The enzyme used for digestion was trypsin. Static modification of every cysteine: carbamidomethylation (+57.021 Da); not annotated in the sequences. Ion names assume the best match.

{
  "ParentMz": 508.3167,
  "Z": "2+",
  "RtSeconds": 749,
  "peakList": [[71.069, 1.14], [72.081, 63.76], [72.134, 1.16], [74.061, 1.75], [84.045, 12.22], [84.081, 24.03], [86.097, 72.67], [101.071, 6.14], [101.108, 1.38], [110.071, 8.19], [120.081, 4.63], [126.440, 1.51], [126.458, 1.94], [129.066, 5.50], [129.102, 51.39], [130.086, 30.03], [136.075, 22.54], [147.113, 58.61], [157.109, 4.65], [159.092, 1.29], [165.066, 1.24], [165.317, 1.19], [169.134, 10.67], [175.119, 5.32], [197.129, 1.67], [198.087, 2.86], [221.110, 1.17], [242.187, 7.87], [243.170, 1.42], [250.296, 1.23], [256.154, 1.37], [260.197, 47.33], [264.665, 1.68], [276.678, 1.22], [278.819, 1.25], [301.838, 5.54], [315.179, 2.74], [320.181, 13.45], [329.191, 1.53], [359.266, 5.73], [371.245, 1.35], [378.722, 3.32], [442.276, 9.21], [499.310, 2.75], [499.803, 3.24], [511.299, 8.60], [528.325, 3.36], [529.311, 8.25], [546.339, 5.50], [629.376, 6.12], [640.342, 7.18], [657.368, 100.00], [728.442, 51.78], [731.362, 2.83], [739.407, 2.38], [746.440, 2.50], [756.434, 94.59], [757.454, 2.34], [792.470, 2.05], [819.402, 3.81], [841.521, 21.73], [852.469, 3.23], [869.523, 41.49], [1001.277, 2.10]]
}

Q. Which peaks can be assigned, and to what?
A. {"b6": 657.368, "b7": 756.434, "imm. L/I": 86.097, "imm. V": 72.081, "y1": 147.113, "a7": 728.442, "y1-18": 129.102, "y2": 260.197, "b8": 869.523, "y1-17": 130.086, "imm. K-17": 84.081, "y8-18": 841.521, "b6-18^2+": 320.181, "imm. Q-17": 84.045, "b4": 442.276, "b5-18": 511.299, "b5": 529.311, "y2-18": 242.187, "b6-17": 640.342, "imm. Q": 101.071, "a6": 629.376, "y3": 359.266, "b7^2+": 378.722, "parent-17^2+": 499.803, "parent-18^2+": 499.310, "y7": 746.440, "b7-17": 739.407, "imm. T": 74.061, "b6^2+": 329.191, "y2-17": 243.170, "imm. K": 101.108, "b5-18^2+": 256.154, "b3": 371.245}

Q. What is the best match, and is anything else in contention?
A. RITASQVLK (99%)

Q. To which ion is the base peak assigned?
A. The signal at m/z 657.368 corresponds to b6, namely the first 6 residues (RITASQ), charge 1+.

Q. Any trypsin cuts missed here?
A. 1, namely after R1.

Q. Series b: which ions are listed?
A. b3, b4, b5, b6, b7 and b8.